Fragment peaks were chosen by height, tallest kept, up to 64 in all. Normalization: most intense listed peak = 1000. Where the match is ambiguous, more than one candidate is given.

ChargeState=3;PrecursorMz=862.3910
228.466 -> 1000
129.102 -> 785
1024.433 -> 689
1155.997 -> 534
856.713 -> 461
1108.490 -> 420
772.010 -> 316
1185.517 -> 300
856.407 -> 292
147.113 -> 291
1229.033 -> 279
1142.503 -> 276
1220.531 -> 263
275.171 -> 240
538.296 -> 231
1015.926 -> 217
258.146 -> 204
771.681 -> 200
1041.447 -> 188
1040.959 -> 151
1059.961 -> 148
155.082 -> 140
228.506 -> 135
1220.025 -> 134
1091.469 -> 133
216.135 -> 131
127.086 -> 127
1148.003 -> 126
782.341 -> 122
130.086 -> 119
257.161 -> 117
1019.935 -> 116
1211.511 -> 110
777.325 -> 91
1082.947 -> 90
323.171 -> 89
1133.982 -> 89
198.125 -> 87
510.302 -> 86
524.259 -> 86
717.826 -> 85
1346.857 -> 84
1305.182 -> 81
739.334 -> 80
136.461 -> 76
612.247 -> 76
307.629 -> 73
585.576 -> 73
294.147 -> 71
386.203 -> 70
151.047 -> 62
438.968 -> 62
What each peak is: 147.113 (y1 +K), 275.171 (y2 +Q), 524.259 (y9²⁺), 717.826 (y12²⁺ +EEE), 782.341 (y13²⁺ +E), 1024.433 (y17²⁺), 1059.961 (y18²⁺ +A), 1108.490 (y19²⁺ +P), 1185.517 (y21²⁺ +GP), 1229.033 (y22²⁺ +S), 216.135 (b2 +KS), 538.296 (b6), 1040.959 (b19²⁺), 1091.469 (b20²⁺ +T), 1155.997 (b21²⁺ +E), 1220.025 (b22²⁺ +Q), 129.102 (y1-H2O), 130.086 (y1-NH3), 257.161 (y2-H2O), 258.146 (y2-NH3), 386.203 (y3-H2O), 1015.926 (y17-NH3²⁺), 1148.003 (y20-H2O²⁺), 1220.531 (y22-NH3²⁺), 198.125 (b2-H2O), 1082.947 (b20-NH3²⁺), 1211.511 (b22-NH3²⁺), 510.302 (a6), 856.713 (parent-NH3³⁺), 127.086 (GP-CO internal), 155.082 (GP internal), 323.171 (GPPA internal)
Candidate: KSGPPAPEEEEEEERQSGNTEQK
Confidence: very high, 99%
Calculated mass: 2584.1525 Da | Precursor error: -0.5 ppm | Share of listed intensity explained: 67% | Cleavages seen: 12 of 22

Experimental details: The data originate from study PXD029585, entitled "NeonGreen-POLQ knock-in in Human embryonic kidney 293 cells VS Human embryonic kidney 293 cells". Sample from Homo sapiens. Experimental condition: strain: HEK-293T; material: nuclear extract; extract: mNeonGreen-Trap immunoprecipitation. Peptides were produced with trypsin as the protease. Tandem mass spectra were obtained on Orbitrap Exploris 480 by means of HCD fragmentation.